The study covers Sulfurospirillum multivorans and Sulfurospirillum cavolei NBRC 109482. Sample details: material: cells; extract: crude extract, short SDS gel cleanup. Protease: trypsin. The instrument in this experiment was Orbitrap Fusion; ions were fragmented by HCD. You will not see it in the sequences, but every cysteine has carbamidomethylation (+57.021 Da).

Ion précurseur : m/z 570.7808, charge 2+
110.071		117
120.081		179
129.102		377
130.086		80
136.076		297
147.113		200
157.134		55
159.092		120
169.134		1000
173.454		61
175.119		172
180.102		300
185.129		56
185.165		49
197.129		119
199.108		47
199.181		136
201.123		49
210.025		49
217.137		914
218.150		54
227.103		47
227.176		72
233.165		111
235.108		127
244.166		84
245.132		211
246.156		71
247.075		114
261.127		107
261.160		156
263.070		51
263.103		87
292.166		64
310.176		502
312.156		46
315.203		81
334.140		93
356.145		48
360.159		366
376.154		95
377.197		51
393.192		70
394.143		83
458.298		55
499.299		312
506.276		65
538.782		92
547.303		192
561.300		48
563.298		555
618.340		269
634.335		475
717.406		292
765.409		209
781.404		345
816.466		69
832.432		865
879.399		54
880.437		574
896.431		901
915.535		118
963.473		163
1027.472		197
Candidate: LMDFAGLM(+15.99)AR
Probability correct: 0.99
Calculated mass: 1139.5467 Da; Intensity explained: 50%; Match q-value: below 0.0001; Protein: Lactate utilization protein B (SMUL_1034, A0AA86DZC1); Location: 405-414; Measured neutral mass: 1139.547 Da
Matched peaks: 120.081 imm(F) | 175.119 y1 | 217.137 a2 | 245.132 b2 | 246.156 y2 | 334.140 int(DFA) | 360.159 b3 | 393.192 y3 | 394.143 int(MDF) | 499.299 y5-CH4SO | 506.276 y4 | 538.782 prec-CH4SO^2 | 563.298 y5 | 634.335 y6 | 717.406 y7-CH4SO | 781.404 y7 | 832.432 y8-CH4SO | 879.399 y8-NH3 | 896.431 y8 | 963.473 y9-CH4SO | 1027.472 y9